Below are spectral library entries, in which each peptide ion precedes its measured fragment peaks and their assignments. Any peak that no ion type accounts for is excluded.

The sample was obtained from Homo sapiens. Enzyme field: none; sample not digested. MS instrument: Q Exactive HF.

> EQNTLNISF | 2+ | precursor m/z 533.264
84.044 13 E-H2O immonium
86.097 100 L/I immonium
87.056 14 N immonium
102.055 5 a1+
120.081 93 F immonium
166.086 73 y1+
188.103 4 internal NT-CO
198.087 4 internal NT-H2O
200.139 9 internal LN-CO
201.123 5 internal IS
216.097 9 internal NT
228.133 9 internal LN
235.107 5 y2-H2O+
253.118 40 y2+
258.107 5 b2+
354.139 8 b3-H2O+
455.186 13 b4-H2O+
473.196 6 b4+
568.273 6 b5-H2O+
Probability correct: 99%

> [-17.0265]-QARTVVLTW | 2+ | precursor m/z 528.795
74.060 38 T immonium
84.045 12 a1+
86.097 100 L/I immonium
159.091 21 W immonium
205.096 54 y1+
306.142 28 y2+
522.259 7 b5-NH3+
539.293 16 b5+
610.366 20 a6+
638.365 34 b6+
723.448 38 a7+
751.440 22 b7+
824.490 24 a8+
834.479 13 b8-H2O+
852.490 8 b8+
Probability correct: 99%